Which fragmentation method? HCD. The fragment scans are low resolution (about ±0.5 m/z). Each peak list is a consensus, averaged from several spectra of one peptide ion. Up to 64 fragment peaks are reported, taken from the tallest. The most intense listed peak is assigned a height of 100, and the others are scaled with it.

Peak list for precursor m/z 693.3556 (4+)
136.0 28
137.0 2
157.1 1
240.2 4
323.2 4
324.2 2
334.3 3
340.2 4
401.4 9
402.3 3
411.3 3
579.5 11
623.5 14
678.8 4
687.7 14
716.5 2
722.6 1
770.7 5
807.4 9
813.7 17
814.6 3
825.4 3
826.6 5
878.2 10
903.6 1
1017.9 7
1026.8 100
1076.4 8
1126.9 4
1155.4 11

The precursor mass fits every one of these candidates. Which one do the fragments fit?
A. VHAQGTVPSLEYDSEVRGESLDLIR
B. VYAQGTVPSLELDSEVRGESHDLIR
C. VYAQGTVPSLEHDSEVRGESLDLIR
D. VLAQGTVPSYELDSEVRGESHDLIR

Answer: C

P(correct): 0.99
Ion assignments:
136.0	Imm-Y
157.1	y(1)-H2O
334.3	b(3)
401.4	y(3)
402.3	y(3) M+1
579.5	y(10)++
623.5	y(16)+++
687.7	y(12)++
716.5	y(6)
770.7	y(21)+++
807.4	b(15)++
813.7	y(14)++
878.2	y(15)++
903.6	b(9)
1026.8	y(18)++
1076.4	y(19)++
1126.9	y(20)++
1155.4	y(21)++